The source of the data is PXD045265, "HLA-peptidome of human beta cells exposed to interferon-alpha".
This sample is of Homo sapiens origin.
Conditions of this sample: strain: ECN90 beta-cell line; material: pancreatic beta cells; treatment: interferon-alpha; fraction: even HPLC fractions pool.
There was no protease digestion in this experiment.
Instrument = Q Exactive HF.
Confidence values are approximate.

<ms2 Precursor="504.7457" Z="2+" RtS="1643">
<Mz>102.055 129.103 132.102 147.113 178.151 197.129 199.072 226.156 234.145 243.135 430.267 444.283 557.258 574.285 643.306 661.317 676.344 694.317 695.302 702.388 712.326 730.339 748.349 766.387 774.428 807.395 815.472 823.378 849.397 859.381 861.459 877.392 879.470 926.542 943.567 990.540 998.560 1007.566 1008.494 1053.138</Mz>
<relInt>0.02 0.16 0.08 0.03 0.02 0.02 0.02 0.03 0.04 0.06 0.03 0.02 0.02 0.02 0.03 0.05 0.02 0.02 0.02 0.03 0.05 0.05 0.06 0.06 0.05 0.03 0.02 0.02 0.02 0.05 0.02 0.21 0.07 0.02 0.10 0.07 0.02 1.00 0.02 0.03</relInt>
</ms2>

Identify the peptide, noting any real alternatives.
- KETTNSSEI	99%

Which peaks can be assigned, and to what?
E immonium at 102.055, y1 at 132.102, y2-H2O at 243.135, b5-NH3 at 557.258, b5 at 574.285, b6-H2O at 643.306, b6 at 661.317, b7-H2O at 730.339, b7 at 748.349, a8 at 849.397, b8-H2O at 859.381, b8 at 877.392, p at 1008.494

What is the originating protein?
Neuropeptide FF receptor 2 (NPFFR2, Q9Y5X5), residues 514 to 522.

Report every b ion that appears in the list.
b5, b6, b7 and b8.